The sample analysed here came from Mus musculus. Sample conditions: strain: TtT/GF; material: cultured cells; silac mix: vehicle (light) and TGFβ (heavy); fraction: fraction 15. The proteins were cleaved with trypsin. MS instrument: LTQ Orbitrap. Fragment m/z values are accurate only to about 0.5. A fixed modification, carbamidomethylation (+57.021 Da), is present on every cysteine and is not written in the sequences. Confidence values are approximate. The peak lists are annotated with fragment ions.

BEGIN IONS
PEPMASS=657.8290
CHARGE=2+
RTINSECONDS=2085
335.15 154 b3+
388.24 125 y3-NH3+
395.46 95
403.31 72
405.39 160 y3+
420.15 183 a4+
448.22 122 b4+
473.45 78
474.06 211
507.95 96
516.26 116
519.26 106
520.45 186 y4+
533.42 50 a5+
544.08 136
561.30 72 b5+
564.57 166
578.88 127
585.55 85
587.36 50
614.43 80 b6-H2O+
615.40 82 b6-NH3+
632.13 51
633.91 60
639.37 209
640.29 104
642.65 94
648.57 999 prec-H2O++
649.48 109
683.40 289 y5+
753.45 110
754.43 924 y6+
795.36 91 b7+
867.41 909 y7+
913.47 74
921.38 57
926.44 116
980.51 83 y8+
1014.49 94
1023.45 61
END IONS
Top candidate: YGNIIAYDHSR[Label:13C(6)]
How sure: high, 99%
Close rivals: none close
Modified residues: a heavy SILAC label on R11
Calculated monoisotopic mass: 1313.6460 Da
Mass error: -1.9 ppm
Bonds covered: 6 of 10
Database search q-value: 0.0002
Neutral mass: 1313.643 Da
Order not fixed by the main ion series: Y1-N3, H9-R11